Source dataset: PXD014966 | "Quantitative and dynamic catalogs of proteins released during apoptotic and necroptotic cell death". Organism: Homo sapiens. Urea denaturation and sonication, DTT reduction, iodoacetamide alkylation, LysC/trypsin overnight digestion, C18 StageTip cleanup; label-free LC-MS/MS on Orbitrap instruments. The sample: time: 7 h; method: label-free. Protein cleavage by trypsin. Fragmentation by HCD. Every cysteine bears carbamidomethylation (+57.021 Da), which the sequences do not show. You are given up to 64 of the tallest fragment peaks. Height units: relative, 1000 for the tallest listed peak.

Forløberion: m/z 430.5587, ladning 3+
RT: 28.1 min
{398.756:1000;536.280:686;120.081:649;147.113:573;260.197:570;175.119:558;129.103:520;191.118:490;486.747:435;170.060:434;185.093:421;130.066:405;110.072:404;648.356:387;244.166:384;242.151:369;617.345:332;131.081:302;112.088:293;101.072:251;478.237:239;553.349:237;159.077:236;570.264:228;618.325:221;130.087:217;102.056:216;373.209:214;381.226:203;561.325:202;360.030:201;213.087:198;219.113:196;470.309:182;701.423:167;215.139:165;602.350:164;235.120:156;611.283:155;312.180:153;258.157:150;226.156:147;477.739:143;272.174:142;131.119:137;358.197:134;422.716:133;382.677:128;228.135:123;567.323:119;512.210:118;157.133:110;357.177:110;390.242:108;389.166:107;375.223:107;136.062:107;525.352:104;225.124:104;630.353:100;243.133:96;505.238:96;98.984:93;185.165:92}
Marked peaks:
536.280 → y9++
120.081 → imm(F)
175.119 → y1+
191.118 → a2+
486.747 → y8++
112.088 → imm(R-NH3)
101.072 → imm(Q)
478.237 → y8-NH3++
102.056 → imm(E)
219.113 → b2+
258.157 → y4++
477.739 → y8-H2O++
272.174 → y2+
358.197 → y6++
422.716 → y7++
357.177 → int. VQE
Proposed peptide: AFVQEAESRPR (high)
PTMs: none; Elemental formula: C55H88N18O18; Error: +1.4 ppm; Matched intensity: 30%; Bond coverage: 7 of 10; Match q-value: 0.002; Protein's organism: Homo sapiens; Termini: one end was not made by the enzyme; Residues the ladder does not order: A1-F2, A6-E7, S8-R9